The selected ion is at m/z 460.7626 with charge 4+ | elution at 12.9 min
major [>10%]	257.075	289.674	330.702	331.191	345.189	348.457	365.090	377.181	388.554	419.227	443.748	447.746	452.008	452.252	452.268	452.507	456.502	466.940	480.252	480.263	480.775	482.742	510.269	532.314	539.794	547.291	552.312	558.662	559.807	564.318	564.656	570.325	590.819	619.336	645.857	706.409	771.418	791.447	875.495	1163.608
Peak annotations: 419.227 y(4); 532.314 y(5) +I; 330.702 y(6)²⁺ +K; 706.409 b(6); 590.819 b(11)²⁺; 452.252 y(9)-H2O²⁺; 452.268 b(4)-H2O; 552.312 b(5)-NH3; 345.189 b(6)-NH3²⁺; 480.252 b(9)-NH3²⁺; 1163.608 b(11)-NH3; 645.857 b(12)-H2O²⁺; 456.502 p-NH3⁴⁺
Top hit: QNKVVHVNGFGKITGKN
Confidence in the match: 0.90
PTMs: none | Formula: C81H134N26O23 | Theoretical neutral mass: 1839.0115 Da | Mass error: +5.3 ppm | Bonds covered: 4 of 16 | Protein match: Dihydrolipoyl dehydrogenase, mitochondrial (Dld, O08749) | Organism: Mus musculus | Precursor neutral mass: 1839.021 Da | Residues the ladder does not order: Q1-H6, V7-G11, T14-N17

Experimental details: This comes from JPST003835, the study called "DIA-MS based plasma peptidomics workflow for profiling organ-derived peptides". The material is from Mus musculus. Sample conditions: material: liver; extract: endogenous peptide extract. The peptides under study were measured in the absence of a protease digestion step. The instrument in this experiment was timsTOF HT.